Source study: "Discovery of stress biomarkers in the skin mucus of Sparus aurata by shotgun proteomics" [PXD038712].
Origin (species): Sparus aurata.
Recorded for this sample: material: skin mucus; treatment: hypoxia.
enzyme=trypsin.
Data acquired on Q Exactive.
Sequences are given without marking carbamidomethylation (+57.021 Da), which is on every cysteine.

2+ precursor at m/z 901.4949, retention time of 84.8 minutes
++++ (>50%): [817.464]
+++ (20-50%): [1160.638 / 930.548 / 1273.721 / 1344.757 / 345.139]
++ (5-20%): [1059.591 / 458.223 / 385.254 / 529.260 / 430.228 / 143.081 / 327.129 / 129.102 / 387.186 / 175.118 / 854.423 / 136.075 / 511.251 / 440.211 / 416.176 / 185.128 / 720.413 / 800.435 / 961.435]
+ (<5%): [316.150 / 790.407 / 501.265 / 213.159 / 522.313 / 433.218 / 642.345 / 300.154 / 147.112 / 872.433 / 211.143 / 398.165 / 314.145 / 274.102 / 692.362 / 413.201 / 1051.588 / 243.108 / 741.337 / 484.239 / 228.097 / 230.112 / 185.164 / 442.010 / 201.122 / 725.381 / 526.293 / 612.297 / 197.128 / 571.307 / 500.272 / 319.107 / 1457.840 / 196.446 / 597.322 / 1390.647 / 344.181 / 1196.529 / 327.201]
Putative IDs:
1. AASDIALTELPPTHPIR: 99%
Precursor mass error: +1.0 ppm
Cleavages seen: 13 of 16
Protein: 14-3-3 protein epsilon (LOC115593449, A0A671W001)
Residues: 155-171
Neutral mass: 1800.975 Da
Ion assignments: y7 (817.464); y10 (1160.638); y8 (930.548); y11 (1273.721); y12 (1344.757); b4 (345.139); y9 (1059.591); b5 (458.223); y3 (385.254); b6 (529.260); a5 (430.228); b2 (143.081); b4-H2O (327.129); int ASDI (387.186); y1 (175.118); b9-H2O (854.423); b6-H2O (511.251); b5-H2O (440.211); int IA (185.128); y6 (720.413); y7-NH3 (800.435); int SDI (316.150); a6 (501.265); y4 (522.313); int PPTH (433.218); b7 (642.345); int DIA (300.154); b9 (872.433); int LP (211.143); int ASD (274.102); b3 (230.112); b8-H2O (725.381); y13 (1457.840); int LTE (344.181)